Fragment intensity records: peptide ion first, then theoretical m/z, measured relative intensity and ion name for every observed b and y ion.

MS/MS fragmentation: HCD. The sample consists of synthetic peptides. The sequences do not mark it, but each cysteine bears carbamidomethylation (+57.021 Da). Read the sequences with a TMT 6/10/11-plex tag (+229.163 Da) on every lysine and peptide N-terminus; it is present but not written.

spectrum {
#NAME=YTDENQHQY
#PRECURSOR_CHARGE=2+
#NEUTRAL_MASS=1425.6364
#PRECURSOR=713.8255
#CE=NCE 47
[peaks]
182.081 (8) "y(1)" / 310.140 (1) "y(2)" / 393.234 (28) "b(1)" / 447.199 (2) "y(3)" / 494.281 (15) "b(2)" / 609.308 (100) "b(3)" / 738.351 (48) "b(4)" / 852.394 (36) "b(5)"
980.452 (8) "b(6)"
}

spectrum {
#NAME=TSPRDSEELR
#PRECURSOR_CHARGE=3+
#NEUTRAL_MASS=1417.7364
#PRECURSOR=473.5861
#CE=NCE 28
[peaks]
175.119 (16) "y(1)" / 288.203 (67) "y(2)" / 331.218 (1) "b(1)" / 336.206 (7) "b(4)^2" / 393.719 (11) "b(5)^2" / 417.246 (7) "y(3)" / 418.250 (11) "b(2)" / 437.235 (1) "b(6)^2"
501.254 (3) "y(8)^2" / 501.756 (15) "b(7)^2" / 544.770 (1) "y(9)^2" / 546.288 (2) "y(4)" / 566.278 (100) "b(8)^2" / 622.820 (16) "b(9)^2" / 633.320 (7) "y(5)" / 748.347 (4) "y(6)"
}

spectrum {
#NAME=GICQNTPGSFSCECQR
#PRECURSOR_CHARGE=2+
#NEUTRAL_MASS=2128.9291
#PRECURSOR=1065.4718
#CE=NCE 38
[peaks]
175.119 (50) "y(1)" / 287.192 (97) "b(1)" / 303.178 (12) "y(2)" / 400.276 (70) "b(2)" / 463.208 (37) "y(3)" / 560.306 (56) "b(3)" / 592.251 (14) "y(4)" / 688.365 (55) "b(4)"
752.281 (13) "y(5)" / 802.408 (93) "b(5)" / 839.313 (18) "y(6)" / 903.456 (60) "b(6)" / 986.382 (8) "y(7)" / 1073.414 (13) "y(8)" / 1130.435 (11) "y(9)" / 1144.562 (10) "b(9)"
1227.488 (100) "y(10)" / 1328.536 (14) "y(11)" / 1442.579 (10) "y(12)" / 1730.668 (7) "y(14)"
}

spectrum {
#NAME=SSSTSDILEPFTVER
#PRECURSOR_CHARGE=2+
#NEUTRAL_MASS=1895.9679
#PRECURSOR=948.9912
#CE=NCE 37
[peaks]
175.119 (55) "y(1)" / 304.162 (7) "y(2)" / 317.202 (25) "b(1)" / 403.230 (7) "y(3)" / 404.234 (17) "b(2)" / 491.266 (15) "b(3)" / 504.278 (6) "y(4)" / 592.314 (12) "b(4)"
651.346 (5) "y(5)" / 679.346 (7) "b(5)" / 748.399 (86) "y(6)" / 794.373 (100) "b(6)" / 877.441 (10) "y(7)" / 907.457 (39) "b(7)" / 990.525 (11) "y(8)" / 1020.541 (26) "b(8)"
1103.609 (33) "y(9)" / 1149.584 (41) "b(9)" / 1218.636 (5) "y(10)" / 1305.668 (7) "y(11)" / 1393.705 (2) "b(11)" / 1406.716 (4) "y(12)" / 1493.748 (5) "y(13)" / 1494.753 (5) "b(12)"
1580.780 (5) "y(14)" / 1722.864 (4) "b(14)"
}

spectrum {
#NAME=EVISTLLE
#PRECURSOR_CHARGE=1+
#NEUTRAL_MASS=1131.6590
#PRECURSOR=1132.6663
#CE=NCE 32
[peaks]
261.145 (2) "y(2)" / 359.213 (46) "b(1)" / 458.281 (85) "b(2)" / 571.365 (91) "b(3)" / 658.397 (61) "b(4)" / 759.445 (93) "b(5)" / 872.529 (100) "b(6)" / 985.613 (63) "b(7)"
}

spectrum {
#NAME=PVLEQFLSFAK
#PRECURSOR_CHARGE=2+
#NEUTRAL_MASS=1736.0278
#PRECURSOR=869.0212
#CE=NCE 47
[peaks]
327.223 (12) "b(1)" / 376.276 (43) "y(1)" / 426.291 (100) "b(2)" / 447.313 (28) "y(2)" / 539.375 (42) "b(3)" / 594.381 (10) "y(3)" / 668.418 (40) "b(4)" / 681.413 (14) "y(4)"
794.497 (5) "y(5)" / 796.477 (30) "b(5)" / 941.566 (3) "y(6)" / 943.545 (9) "b(6)" / 1056.629 (3) "b(7)" / 1069.624 (1) "y(7)" / 1143.661 (2) "b(8)"
}

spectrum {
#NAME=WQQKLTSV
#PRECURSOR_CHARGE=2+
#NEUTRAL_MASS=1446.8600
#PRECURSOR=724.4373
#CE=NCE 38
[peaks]
205.118 (6) "y(2)" / 416.250 (64) "b(1)" / 515.316 (100) "b(4)^2" / 544.308 (50) "b(2)" / 571.858 (79) "b(5)^2" / 622.382 (86) "b(6)^2" / 665.898 (46) "b(7)^2" / 672.367 (32) "b(3)"
776.508 (28) "y(5)" / 904.567 (24) "y(6)" / 1029.625 (3) "b(4)" / 1032.625 (37) "y(7)"
}

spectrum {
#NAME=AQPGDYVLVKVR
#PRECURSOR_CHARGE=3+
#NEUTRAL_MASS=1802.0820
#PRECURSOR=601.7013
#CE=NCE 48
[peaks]
175.119 (60) "y(1)" / 274.187 (9) "y(2)" / 301.207 (89) "b(1)" / 422.303 (2) "y(5)^2" / 429.266 (100) "b(2)" / 553.368 (9) "y(7)^2" / 583.340 (7) "b(4)" / 631.445 (7) "y(3)"
687.919 (4) "y(10)^2" / 698.367 (69) "b(5)" / 730.514 (11) "y(4)" / 843.598 (11) "y(5)" / 861.430 (16) "b(6)" / 942.666 (4) "y(6)" / 960.499 (4) "b(7)" / 1105.729 (4) "y(7)"
1277.778 (2) "y(9)" / 1374.831 (4) "y(10)"
}

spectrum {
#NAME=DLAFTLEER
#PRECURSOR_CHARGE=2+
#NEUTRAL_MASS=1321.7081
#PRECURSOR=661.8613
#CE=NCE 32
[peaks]
175.119 (84) "y(1)" / 304.162 (100) "y(2)" / 345.197 (55) "b(1)" / 433.204 (3) "y(3)" / 458.281 (22) "b(2)" / 529.318 (41) "b(3)" / 546.288 (5) "y(4)" / 647.336 (10) "y(5)"
676.387 (41) "b(4)" / 777.434 (51) "b(5)" / 794.404 (16) "y(6)" / 865.441 (24) "y(7)" / 890.518 (26) "b(6)" / 978.525 (44) "y(8)" / 1019.561 (59) "b(7)" / 1148.604 (23) "b(8)"
}

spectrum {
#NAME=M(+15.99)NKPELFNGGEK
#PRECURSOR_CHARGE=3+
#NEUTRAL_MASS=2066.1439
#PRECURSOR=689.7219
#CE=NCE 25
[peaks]
376.276 (31) "y(1)" / 377.206 (14) "b(1)" / 424.757 (56) "b(3)^2" / 440.740 (4) "y(6)^2" / 491.249 (8) "b(2)" / 505.318 (14) "y(2)" / 537.805 (100) "b(5)^2" / 562.340 (42) "y(3)"
594.347 (87) "b(6)^2" / 610.330 (10) "y(9)^2" / 619.361 (69) "y(4)" / 667.881 (69) "b(7)^2" / 724.902 (83) "b(8)^2" / 733.404 (74) "y(5)" / 753.413 (25) "b(9)^2" / 781.924 (9) "b(10)^2"
788.959 (13) "y(10)^2" / 845.980 (37) "y(11)^2" / 846.445 (49) "b(11)^2" / 848.506 (6) "b(3)" / 880.473 (50) "y(6)" / 993.557 (55) "y(7)" / 1219.652 (34) "y(9)"
}